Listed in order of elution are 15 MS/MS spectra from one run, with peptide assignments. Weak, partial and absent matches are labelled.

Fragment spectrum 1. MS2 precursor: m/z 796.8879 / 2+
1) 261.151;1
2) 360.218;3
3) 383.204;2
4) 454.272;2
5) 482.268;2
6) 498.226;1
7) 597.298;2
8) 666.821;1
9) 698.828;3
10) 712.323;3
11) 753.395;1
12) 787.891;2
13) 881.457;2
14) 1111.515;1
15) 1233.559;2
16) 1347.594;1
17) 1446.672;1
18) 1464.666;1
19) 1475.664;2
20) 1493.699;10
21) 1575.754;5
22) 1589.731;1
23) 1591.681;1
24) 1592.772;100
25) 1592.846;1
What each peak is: -
Best candidate: unknown
Precursor neutral mass: 1591.761 Da

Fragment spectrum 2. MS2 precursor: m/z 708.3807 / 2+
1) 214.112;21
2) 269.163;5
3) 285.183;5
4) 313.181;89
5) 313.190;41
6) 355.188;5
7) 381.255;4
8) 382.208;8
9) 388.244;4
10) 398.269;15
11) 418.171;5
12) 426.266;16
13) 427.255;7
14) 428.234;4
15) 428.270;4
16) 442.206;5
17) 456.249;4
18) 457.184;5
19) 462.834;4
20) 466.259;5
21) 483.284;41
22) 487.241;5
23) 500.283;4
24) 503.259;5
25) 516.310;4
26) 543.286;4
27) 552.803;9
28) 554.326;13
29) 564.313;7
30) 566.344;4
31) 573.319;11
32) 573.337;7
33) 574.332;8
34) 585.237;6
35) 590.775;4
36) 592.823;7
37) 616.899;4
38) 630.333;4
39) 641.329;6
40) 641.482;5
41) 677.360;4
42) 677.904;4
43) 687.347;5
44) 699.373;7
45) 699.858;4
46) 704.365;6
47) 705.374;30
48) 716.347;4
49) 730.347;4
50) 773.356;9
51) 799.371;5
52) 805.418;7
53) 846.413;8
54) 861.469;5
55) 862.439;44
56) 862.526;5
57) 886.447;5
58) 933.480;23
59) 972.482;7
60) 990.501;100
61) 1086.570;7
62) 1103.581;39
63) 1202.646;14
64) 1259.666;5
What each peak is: -
Best candidate: no confident match
Precursor neutral mass: 1414.747 Da

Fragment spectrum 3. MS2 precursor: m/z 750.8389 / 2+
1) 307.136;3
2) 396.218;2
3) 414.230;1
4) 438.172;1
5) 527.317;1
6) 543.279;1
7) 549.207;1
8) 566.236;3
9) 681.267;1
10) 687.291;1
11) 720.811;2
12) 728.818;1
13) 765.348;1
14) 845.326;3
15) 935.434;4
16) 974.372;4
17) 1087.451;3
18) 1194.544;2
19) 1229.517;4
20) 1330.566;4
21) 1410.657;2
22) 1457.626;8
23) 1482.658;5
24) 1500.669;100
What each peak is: parent (1500.669); y8 (974.372); y12 (1330.566); y11 (1229.517); b10 (935.434); y9 (1087.451); y2 (307.136); y7 (845.326); y4 (566.236); b5-H2O (396.218); b12 (1194.544); b6 (527.317); y4-NH3 (549.207); b5 (414.230)
Best candidate: GLTAAIEAADQMC(+57.02)K + a sodium ion in place of a proton (+21.982 Da) (site open)
Probability: 0.90
Alternatives: n/a
Precursor neutral mass: 1499.663 Da

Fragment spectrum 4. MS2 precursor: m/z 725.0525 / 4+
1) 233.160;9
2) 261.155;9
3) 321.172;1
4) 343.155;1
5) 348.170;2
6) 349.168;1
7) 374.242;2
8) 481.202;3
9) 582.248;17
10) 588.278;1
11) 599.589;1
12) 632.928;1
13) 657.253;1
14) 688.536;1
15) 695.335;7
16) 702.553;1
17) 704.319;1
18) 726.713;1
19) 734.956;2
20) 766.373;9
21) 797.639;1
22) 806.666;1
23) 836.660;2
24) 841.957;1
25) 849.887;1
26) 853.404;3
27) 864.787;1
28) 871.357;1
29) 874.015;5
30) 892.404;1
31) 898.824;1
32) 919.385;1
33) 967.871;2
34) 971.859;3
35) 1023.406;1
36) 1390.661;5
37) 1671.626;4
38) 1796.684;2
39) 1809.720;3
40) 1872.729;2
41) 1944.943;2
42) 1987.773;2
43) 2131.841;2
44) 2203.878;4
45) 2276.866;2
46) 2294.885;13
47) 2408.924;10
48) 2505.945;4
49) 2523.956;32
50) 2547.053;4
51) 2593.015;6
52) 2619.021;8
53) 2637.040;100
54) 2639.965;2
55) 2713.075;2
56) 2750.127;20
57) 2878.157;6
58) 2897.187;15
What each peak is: -
Best candidate: no confident match
Precursor neutral mass: 2896.181 Da

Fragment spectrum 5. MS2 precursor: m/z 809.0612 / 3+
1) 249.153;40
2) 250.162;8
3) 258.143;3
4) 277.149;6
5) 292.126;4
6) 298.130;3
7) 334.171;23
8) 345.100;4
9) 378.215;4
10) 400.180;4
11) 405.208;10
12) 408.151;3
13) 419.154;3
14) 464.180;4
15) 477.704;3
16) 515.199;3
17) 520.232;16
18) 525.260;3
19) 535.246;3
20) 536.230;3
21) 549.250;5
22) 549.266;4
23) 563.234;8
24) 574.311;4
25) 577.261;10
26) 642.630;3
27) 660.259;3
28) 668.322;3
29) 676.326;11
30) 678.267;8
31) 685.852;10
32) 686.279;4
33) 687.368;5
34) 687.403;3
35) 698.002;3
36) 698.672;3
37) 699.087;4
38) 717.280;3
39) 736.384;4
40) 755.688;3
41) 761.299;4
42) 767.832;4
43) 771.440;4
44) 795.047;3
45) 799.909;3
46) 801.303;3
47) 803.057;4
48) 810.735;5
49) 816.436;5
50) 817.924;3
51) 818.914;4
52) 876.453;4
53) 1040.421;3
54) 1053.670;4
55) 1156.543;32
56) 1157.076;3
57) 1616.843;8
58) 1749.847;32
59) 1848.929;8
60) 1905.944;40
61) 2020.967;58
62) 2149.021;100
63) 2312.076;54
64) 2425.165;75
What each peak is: -
Best candidate: unassigned
Precursor neutral mass: 2424.162 Da

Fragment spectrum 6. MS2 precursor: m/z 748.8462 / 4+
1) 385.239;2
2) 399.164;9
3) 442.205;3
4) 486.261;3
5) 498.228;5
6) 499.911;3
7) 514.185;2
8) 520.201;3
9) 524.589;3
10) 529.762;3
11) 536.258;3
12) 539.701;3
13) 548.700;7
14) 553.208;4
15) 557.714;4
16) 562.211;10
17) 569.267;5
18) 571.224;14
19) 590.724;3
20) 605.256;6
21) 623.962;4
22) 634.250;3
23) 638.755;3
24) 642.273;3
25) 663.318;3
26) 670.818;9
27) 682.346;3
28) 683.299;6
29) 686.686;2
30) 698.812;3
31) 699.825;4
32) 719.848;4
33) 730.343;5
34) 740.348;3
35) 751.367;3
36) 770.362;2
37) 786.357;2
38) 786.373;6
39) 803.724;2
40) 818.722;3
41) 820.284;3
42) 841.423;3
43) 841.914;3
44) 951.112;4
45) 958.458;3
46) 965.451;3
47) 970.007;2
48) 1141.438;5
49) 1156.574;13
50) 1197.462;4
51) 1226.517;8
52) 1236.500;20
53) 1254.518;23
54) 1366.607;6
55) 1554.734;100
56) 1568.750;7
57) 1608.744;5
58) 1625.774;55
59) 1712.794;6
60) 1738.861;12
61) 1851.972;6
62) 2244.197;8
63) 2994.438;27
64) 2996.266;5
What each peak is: y13 (1554.734); y14 (1625.774); b12 (1254.518); b12-H2O (1236.500); b11^2 (571.224); y10 (1156.574); y15 (1738.861); b11-H2O^2 (562.211); internal-PDW (399.164); y6 (786.373); y16 (1851.972); b11 (1141.438); y14-NH3 (1608.744); y11-NH3^2 (663.318); y8 (958.458); y17^2 (970.007)
Best candidate: SGSFYHTC(+57.02)GGSLIAPDWVVTAGH(+57.02)C(+57.02)ISR
Probability: 0.35
Alternatives: n/a
Precursor neutral mass: 2991.356 Da

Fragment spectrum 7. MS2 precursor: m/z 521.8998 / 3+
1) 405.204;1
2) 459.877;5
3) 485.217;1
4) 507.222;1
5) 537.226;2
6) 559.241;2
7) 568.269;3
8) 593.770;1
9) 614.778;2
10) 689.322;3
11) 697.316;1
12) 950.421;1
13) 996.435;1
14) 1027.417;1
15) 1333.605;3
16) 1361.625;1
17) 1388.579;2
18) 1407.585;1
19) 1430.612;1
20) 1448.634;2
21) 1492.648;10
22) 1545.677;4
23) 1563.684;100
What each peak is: parent (1563.684); y12 (1492.648); y11^3 (459.877); y4 (568.269); y11^2 (689.322); y9^2 (559.241); y3 (405.204); b9 (996.435)
Best candidate: ADFLAPLTEYTER with a calcium ion in place of two protons (+37.947 Da); the site is not settled
Probability: 0.40
Alternatives: n/a
Precursor neutral mass: 1562.678 Da

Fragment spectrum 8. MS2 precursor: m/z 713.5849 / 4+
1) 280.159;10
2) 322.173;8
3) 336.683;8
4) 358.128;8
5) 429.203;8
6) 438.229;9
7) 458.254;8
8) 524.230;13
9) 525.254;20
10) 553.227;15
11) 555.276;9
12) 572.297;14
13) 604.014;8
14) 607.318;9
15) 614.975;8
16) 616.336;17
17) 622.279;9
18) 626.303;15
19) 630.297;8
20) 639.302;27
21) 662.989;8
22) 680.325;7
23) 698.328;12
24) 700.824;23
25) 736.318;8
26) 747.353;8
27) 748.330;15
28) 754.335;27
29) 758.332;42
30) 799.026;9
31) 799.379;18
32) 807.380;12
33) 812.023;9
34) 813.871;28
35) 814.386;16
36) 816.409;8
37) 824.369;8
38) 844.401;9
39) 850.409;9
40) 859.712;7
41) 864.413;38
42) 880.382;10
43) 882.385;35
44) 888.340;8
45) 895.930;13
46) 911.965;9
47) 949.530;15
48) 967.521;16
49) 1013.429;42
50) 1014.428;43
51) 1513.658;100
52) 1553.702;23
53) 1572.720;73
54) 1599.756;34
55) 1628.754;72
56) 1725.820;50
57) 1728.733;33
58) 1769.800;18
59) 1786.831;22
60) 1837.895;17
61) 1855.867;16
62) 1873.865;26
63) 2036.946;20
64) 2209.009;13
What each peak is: b15 (1513.658); y13 (1572.720); b17 (1725.820); y8 M+1 (1014.428); y8 (1013.429); y7 (882.385); y6 (754.335); y5 (639.302); y16 (1873.865); y15 (1786.831); y17 (2036.946); y4 (525.254); y15-NH3 (1769.800); y16-H2O (1855.867); b7-NH3 (626.303); b6 (572.297); y19 (2209.009); y3 (438.229); b6-NH3 (555.276); y5-NH3 (622.279); b5 (458.254); y6-H2O (736.318)
Best candidate: LTTAANAGDYSTLPDIVLMQDNSYQK and a sodium ion in place of a proton (+21.982 Da), position not fixed by the fragments
Probability: 0.90
Alternatives: n/a
Precursor neutral mass: 2850.310 Da

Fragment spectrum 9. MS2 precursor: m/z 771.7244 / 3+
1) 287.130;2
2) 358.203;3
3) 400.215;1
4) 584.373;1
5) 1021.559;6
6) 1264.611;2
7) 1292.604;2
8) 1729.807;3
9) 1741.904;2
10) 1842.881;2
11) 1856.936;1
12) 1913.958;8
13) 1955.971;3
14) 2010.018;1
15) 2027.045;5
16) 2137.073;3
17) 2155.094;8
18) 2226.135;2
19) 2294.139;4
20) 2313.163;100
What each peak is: parent (2313.163); y21 (2155.094); y19 (1913.958); y10 (1021.559); y20 (2027.045); b20 (1955.971); y3 (358.203); b18 (1729.807); y21-H2O (2137.073); b13 (1292.604); b3 (287.130); y22 (2226.135); a13 (1264.611); b19 (1842.881); b4 (400.215); y20-NH3 (2010.018); y18 (1856.936); y5 (584.373)
Best candidate: SAQLGDAVQLASLPPAGDILPNK plus a potassium ion in place of a proton (+37.956 Da), site not determined
Probability: 0.40
Alternatives: n/a
Precursor neutral mass: 2312.151 Da

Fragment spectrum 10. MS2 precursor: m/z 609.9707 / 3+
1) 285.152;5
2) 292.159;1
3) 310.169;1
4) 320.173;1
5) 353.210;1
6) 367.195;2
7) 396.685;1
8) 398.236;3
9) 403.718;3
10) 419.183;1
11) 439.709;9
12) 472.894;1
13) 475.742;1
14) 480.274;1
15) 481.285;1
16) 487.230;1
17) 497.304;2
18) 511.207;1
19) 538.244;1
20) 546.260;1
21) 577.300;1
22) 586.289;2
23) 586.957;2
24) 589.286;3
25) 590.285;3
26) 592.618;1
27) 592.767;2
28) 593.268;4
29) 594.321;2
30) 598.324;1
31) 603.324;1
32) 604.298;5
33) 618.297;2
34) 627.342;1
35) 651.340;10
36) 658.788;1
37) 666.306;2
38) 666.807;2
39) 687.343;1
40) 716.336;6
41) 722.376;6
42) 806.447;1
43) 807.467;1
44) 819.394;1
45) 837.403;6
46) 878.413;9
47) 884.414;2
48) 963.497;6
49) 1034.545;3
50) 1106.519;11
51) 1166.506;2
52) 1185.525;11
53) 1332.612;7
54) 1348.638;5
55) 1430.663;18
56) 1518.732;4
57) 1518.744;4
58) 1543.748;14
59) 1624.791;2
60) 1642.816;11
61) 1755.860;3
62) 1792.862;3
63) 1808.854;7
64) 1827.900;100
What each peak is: parent (1827.900); y13 (1430.663); y14 (1543.748); y15 (1642.816); y6 (651.340); y8 (837.403); y7 (722.376); b13 (1348.638); b3 (285.152); parent-NH3^3 (604.298); b15 (1518.744); b4 (398.236); y12^2 M+1 (666.807); y3 (367.195); y12^2 (666.306); y5 (594.321); b5 (497.304); y8-H2O (819.394); y9^2 (475.742); y4 (480.274); b6-NH3 (627.342); y2 (310.169); y5-NH3 (577.300)
Best candidate: ANVLVFPDLDAGNIGYK with a sodium ion in place of a proton (+21.982 Da); the site is not settled
Probability: 0.90
Alternatives: n/a
Precursor neutral mass: 1826.890 Da

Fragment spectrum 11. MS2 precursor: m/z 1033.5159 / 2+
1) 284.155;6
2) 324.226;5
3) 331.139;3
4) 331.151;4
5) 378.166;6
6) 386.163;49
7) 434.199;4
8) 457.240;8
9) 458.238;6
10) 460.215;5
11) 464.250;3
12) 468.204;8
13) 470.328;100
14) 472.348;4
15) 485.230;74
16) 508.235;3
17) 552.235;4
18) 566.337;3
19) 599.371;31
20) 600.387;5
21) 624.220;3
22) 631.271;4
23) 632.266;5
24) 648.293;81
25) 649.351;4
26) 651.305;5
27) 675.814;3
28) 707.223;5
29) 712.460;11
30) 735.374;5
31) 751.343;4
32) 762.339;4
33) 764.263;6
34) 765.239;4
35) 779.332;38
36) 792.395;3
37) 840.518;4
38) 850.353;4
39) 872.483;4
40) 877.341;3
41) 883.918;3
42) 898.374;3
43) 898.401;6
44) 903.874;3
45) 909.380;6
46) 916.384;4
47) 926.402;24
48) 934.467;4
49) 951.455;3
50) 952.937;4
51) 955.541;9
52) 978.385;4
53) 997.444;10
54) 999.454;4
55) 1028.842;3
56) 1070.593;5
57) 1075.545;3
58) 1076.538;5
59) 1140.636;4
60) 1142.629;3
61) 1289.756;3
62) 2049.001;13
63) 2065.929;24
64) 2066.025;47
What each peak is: y4 (470.328); b6 (648.293); b5 (485.230); b4 (386.163); b7 (779.332); y5 (599.371); b8 (926.402); y6 (712.460); b9 (997.444); y8 (955.541); a5 (457.240); a8 (898.401); internal-DVY (378.166); internal-PLI (324.226); a7 (751.343); y10 (1140.636); y7 (840.518)
Best candidate: (+57.02)-AAADVYMFANDQLEPLIK
Probability: 0.75
Alternatives: n/a
Precursor neutral mass: 2065.017 Da

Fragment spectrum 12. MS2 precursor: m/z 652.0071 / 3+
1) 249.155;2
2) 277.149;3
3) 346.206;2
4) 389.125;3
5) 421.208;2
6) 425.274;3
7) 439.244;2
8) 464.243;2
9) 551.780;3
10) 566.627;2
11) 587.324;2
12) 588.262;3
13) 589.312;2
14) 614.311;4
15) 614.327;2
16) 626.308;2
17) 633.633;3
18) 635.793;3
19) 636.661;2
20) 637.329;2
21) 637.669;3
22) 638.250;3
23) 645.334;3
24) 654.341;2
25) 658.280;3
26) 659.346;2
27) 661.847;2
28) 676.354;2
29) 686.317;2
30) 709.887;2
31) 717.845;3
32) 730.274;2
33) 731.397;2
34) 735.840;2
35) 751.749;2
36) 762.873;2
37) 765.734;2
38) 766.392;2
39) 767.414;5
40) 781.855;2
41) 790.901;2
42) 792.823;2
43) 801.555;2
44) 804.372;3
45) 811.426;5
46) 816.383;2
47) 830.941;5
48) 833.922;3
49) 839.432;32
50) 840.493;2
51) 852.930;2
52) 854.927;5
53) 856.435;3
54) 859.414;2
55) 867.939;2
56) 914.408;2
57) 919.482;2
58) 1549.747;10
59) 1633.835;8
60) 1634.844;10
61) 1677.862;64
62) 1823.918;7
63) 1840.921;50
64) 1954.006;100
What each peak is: parent (1954.006); y14 (1677.862); y15 (1840.921); y14^2 (839.432); y15-NH3 (1823.918); b14^2 (854.927); y12^2 (767.414); y15^3 (614.311); b4 (421.208); b7-H2O (731.397)
Best candidate: LYSGTARYHMQMLRVK
Probability: 0.30
Alternatives: n/a
Precursor neutral mass: 1952.999 Da

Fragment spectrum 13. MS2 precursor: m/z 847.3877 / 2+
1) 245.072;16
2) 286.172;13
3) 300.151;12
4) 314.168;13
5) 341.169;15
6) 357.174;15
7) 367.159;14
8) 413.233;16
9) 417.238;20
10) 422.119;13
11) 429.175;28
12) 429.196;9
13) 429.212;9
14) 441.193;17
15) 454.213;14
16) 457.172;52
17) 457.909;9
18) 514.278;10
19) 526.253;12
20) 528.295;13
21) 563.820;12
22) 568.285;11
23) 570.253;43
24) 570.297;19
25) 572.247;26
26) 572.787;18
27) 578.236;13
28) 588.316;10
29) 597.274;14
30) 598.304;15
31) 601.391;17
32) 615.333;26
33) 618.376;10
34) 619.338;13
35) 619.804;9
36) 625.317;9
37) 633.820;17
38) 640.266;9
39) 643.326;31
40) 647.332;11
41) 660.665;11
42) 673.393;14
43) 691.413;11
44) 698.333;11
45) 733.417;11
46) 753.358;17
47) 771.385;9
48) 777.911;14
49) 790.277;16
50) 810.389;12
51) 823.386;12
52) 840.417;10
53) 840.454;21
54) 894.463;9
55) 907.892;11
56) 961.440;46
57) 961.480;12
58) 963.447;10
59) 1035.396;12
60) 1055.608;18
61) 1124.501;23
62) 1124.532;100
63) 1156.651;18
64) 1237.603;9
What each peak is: y10 (1124.532); b4 (457.172); y9 (961.440); b5 (570.253); y6-NH3 (643.326); a4 (429.175); y3 (417.238); internal-IAE (314.168); y11 (1237.603)
Best candidate: C(+39.99)IAEIYDDATAAEIR
Probability: 0.35
Alternatives: n/a
Precursor neutral mass: 1692.761 Da

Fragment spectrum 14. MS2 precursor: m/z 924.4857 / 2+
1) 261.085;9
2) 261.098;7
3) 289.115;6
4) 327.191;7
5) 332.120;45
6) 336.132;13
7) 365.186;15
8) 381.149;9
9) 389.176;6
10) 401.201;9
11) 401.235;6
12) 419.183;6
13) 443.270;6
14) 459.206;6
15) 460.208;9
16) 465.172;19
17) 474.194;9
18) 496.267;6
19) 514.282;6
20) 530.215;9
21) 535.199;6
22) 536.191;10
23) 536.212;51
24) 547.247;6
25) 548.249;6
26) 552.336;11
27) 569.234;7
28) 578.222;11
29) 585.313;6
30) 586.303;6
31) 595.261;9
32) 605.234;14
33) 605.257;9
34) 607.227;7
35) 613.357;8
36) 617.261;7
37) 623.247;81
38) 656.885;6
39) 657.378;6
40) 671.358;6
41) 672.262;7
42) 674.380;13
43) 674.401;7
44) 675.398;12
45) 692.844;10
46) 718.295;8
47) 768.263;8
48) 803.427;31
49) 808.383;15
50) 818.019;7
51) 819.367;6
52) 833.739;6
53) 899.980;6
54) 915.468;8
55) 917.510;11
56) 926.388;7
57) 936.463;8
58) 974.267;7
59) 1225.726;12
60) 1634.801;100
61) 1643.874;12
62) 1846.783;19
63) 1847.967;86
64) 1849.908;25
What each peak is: -
Best candidate: unassigned
Precursor neutral mass: 1846.957 Da

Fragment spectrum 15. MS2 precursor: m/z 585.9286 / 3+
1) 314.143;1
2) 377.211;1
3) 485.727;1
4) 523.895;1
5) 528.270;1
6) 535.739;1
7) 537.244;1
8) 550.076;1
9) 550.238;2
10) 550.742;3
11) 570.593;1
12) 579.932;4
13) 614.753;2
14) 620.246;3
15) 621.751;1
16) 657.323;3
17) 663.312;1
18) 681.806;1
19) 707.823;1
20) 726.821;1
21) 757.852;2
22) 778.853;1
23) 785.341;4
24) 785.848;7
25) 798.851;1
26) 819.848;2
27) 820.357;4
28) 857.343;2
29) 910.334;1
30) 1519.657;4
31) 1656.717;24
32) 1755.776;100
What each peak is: parent (1755.776); y14 (1656.717); y13^2 M+1 (785.848); y13^2 (785.341); parent-H2O^3 (579.932); y14-H2O^2 M+1 (820.357); y6 (657.323); y14-H2O^2 (819.848); b7 (857.343); y5 (528.270); y13^3 (523.895); y3 (314.143)
Best candidate: VSAFIDWIEETIASH + a calcium ion in place of two protons (+37.947 Da) (site open)
Probability: 0.40
Alternatives: n/a
Precursor neutral mass: 1754.764 Da

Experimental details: The digesting enzyme was trypsin.